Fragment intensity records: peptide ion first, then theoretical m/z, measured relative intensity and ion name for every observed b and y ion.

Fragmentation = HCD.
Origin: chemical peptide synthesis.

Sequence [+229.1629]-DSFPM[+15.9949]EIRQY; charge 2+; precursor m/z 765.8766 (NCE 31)
182.081 [1] [y_1]
310.140 [6] [y_2]
345.197 [28] [b_1]
432.229 [17] [b_2]
466.241 [4] [y_3]
476.731 [3] [y_7^2]
579.325 [100] [y_4]
611.310 [10] [b_8^2]
675.340 [7] [b_9^2]
676.350 [5] [b_4]
708.367 [5] [y_5]
823.386 [5] [b_5]
952.456 [21] [y_7]
1065.512 [4] [b_7]
1099.524 [2] [y_8]
1186.556 [7] [y_9]

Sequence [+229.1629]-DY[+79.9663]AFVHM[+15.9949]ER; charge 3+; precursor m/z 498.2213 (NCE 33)
175.119 [22] [y_1]
294.632 [58] [y_4^2]
304.162 [15] [y_2]
344.166 [20] [y_5^2]
345.197 [10] [b_1]
417.700 [6] [y_6^2]
451.197 [31] [y_3]
521.733 [21] [b_6^2]
574.733 [2] [y_8^2]
588.256 [72] [y_4]
595.251 [3] [b_7^2]
659.264 [93] [b_3]
659.772 [4] [b_8^2]
687.324 [13] [y_5]
806.332 [100] [b_4]
834.393 [2] [y_6]
905.401 [47] [b_5]

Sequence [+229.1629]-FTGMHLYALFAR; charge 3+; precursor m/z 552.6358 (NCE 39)
175.119 [15] [y_1]
246.156 [3] [y_2]
377.239 [4] [b_1]
393.224 [7] [y_3]
402.207 [60] [b_5^2]
458.749 [14] [b_6^2]
478.286 [3] [b_2]
495.780 [4] [y_8^2]
506.309 [12] [y_4]
535.308 [38] [b_3]
540.281 [7] [b_7^2]
575.799 [8] [b_8^2]
577.346 [33] [y_5]
640.334 [2] [y_11^2]
666.348 [100] [b_4]
740.409 [60] [y_6]
803.407 [9] [b_5]
853.493 [24] [y_7]
990.552 [2] [y_8]

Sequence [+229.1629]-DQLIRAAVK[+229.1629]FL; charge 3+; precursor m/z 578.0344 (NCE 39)
279.170 [9] [y_2]
345.197 [75] [b_1]
428.266 [35] [b_5^2]
463.785 [6] [b_6^2]
473.256 [64] [b_2]
499.303 [9] [b_7^2]
548.837 [8] [b_8^2]
573.882 [10] [y_8^2]
586.340 [100] [b_3]
630.424 [10] [y_9^2]
636.428 [48] [y_3]
694.453 [78] [y_10^2]
699.424 [30] [b_4]
735.497 [20] [y_4]
806.534 [21] [y_5]
877.571 [33] [y_6]
1096.668 [10] [b_8]

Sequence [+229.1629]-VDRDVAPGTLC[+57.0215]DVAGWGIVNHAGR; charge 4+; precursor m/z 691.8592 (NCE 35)
175.119 [8] [y_1]
220.622 [3] [y_4^2]
232.140 [5] [y_2]
277.643 [3] [y_5^2]
303.178 [8] [y_3]
327.178 [5] [y_6^2]
329.239 [1] [b_1]
358.200 [5] [b_4^2]
383.720 [1] [y_7^2]
407.735 [2] [b_5^2]
412.230 [5] [y_8^2]
440.236 [9] [y_4]
443.253 [8] [b_6^2]
444.266 [4] [b_2]
491.780 [2] [b_7^2]
505.270 [4] [y_9^2]
520.290 [4] [b_8^2]
533.781 [2] [y_10^2]
554.279 [18] [y_5]
570.814 [27] [b_9^2]
594.962 [2] [y_17^3]
600.367 [3] [b_3]
627.356 [22] [b_10^2]
653.348 [28] [y_6]
707.372 [11] [b_11^2]
715.394 [13] [b_4]
764.885 [100] [b_12^2]
814.419 [18] [b_13^2]
823.453 [41] [y_8]
849.938 [11] [b_14^2]
878.448 [21] [b_15^2]
885.499 [11] [b_6]
891.939 [2] [y_17^2]
999.999 [5] [b_17^2]
1009.533 [8] [y_9]
1056.541 [2] [b_18^2]
1066.554 [24] [y_10]
1137.591 [14] [y_11]
1140.621 [3] [b_9]
1236.660 [2] [y_12]
1253.705 [3] [b_10]
1528.763 [2] [b_12]

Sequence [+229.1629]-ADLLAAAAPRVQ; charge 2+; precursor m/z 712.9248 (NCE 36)
147.076 [3] [y_1]
246.145 [3] [y_2]
301.207 [8] [b_1]
416.234 [36] [b_2]
499.299 [5] [y_4]
529.318 [11] [b_3]
570.336 [3] [y_5]
590.356 [14] [b_10^2]
639.890 [3] [b_11^2]
641.373 [4] [y_6]
642.402 [10] [b_4]
712.410 [9] [y_7]
713.440 [100] [b_5]
783.447 [8] [y_8]
784.477 [8] [b_6]
855.514 [7] [b_7]
896.531 [5] [y_9]
926.551 [6] [b_8]
1009.615 [8] [y_10]
1124.642 [3] [y_11]

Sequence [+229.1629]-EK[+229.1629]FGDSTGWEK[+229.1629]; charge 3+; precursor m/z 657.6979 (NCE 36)
358.739 [9] [b_2^2]
359.213 [9] [b_1]
376.276 [41] [y_1]
432.273 [4] [b_3^2]
460.784 [4] [b_4^2]
505.318 [26] [y_2]
518.297 [100] [b_5^2]
561.813 [13] [b_6^2]
612.337 [13] [b_7^2]
640.848 [14] [b_8^2]
691.398 [9] [y_3]
733.888 [7] [b_9^2]
748.419 [23] [y_4]
798.409 [14] [b_10^2]
806.940 [10] [y_10^2]
849.467 [9] [y_5]
936.499 [39] [y_6]
1035.588 [7] [b_5]
1051.526 [4] [y_7]
1108.547 [9] [y_8]
1255.616 [4] [y_9]
1280.689 [6] [b_8]

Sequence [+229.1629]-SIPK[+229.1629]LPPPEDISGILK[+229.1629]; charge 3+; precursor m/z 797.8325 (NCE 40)
317.202 [32] [b_1]
376.276 [34] [y_1]
430.286 [37] [b_2]
442.802 [61] [b_4^2]
489.360 [31] [y_2]
499.344 [100] [b_5^2]
527.339 [2] [b_3]
547.871 [16] [b_6^2]
596.397 [5] [b_7^2]
600.855 [3] [y_9^2]
602.444 [6] [y_3]
649.382 [22] [y_10^2]
659.465 [17] [y_4]
697.908 [6] [y_11^2]
709.445 [2] [b_9^2]
746.497 [28] [y_5]
766.958 [14] [b_10^2]
823.500 [2] [b_11^2]
859.581 [15] [y_6]
867.016 [1] [b_12^2]
884.597 [23] [b_4]
895.527 [2] [b_13^2]
974.608 [7] [y_7]
981.606 [2] [y_14^2]
997.681 [15] [b_5]
1103.651 [5] [y_8]
1200.704 [17] [y_9]
1297.756 [14] [y_10]
1394.809 [13] [y_11]

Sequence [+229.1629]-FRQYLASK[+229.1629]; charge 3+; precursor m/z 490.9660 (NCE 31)
267.173 [20] [b_2^2]
376.276 [20] [y_1]
463.308 [60] [y_2]
469.276 [20] [b_5^2]
534.345 [100] [y_3]
647.429 [20] [y_4]

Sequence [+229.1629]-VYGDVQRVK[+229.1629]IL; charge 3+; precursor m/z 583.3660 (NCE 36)
245.186 [2] [y_2]
329.239 [14] [b_1]
429.310 [2] [y_5^2]
492.302 [5] [b_2]
493.340 [2] [y_6^2]
524.293 [6] [b_7^2]
542.874 [100] [y_7^2]
549.323 [3] [b_3]
600.387 [1] [y_8^2]
602.444 [11] [y_3]
628.898 [4] [y_9^2]
664.350 [57] [b_4]
701.512 [8] [y_4]
710.430 [16] [y_10^2]
763.419 [9] [b_5]
891.477 [2] [b_6]